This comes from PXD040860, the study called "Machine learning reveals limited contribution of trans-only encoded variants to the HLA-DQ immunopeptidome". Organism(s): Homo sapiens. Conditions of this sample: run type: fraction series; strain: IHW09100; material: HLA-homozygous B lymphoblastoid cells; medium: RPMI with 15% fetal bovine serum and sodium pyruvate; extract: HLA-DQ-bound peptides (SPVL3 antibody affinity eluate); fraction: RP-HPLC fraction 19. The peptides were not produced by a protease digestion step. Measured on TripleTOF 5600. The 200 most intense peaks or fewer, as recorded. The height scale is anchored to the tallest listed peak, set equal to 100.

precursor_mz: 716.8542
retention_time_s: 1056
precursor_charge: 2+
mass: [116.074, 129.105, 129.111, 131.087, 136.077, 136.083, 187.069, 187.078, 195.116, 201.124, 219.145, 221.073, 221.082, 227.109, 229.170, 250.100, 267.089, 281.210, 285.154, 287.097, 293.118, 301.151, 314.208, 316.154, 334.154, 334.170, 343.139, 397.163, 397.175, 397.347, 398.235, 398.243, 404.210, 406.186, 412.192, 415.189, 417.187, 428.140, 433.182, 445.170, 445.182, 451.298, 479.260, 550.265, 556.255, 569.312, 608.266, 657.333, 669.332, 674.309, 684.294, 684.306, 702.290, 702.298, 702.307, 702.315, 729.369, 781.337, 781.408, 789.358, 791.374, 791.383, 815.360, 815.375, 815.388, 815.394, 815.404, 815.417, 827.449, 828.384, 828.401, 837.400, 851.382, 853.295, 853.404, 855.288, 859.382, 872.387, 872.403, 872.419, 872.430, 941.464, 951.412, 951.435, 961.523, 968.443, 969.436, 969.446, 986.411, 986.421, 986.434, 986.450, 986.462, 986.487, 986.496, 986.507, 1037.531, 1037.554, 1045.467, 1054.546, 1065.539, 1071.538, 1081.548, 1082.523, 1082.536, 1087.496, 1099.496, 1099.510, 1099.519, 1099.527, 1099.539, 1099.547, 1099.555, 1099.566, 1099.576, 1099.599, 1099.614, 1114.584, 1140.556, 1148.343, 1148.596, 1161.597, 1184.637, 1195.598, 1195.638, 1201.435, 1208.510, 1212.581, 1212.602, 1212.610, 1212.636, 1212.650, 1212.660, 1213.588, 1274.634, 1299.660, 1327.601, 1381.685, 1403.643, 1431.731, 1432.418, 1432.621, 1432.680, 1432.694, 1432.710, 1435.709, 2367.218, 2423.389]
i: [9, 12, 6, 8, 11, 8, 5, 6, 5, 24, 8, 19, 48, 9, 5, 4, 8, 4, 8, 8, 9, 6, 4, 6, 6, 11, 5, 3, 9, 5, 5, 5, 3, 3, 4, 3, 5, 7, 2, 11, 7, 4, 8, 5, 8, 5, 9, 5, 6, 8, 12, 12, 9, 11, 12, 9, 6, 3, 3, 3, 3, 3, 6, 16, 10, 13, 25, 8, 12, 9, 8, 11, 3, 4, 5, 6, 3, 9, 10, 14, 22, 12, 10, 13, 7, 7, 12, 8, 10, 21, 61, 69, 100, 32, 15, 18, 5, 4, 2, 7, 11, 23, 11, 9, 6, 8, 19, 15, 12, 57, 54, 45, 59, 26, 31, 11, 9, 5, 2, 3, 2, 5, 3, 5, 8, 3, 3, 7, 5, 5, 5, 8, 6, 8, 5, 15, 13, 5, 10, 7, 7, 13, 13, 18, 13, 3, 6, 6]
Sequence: SANGDKEIGNIISD
Posterior probability: 99%
Elemental formula: C58H97N17O25; Calculated mass: 1431.6842 Da; Intensity explained: 23%; Bonds covered: 9 of 13; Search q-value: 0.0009; Protein's organism: Homo sapiens; Precursor neutral mass: 1431.694 Da; Order taken from the database: S1-A2, N3-D5, K6-E7
Fragment annotation:
221.073  y2
334.154  y3
1274.634  y12
445.170  b5
702.307  b7
815.388  b8
872.403  b9
986.450  b10
1099.539  b11
550.265  b11 2+
1212.650  b12
1299.660  b13
316.154  y3-H2O
428.140  b5-NH3
684.294  b7-H2O
343.139  b7-NH3 2+
968.443  b10-H2O
969.436  b10-NH3
1081.548  b11-H2O
1082.523  b11-NH3
1195.598  b12-NH3
674.309  a7
1071.538  a11
1184.637  a12
1432.694  precursor
285.154  IGN internal
287.097  NGD internal
301.151  GDK internal
314.208  IIS internal
398.243  IGNI internal
415.189  NGDK internal
969.446  b10-H2O 13C
1082.536  b11-H2O 13C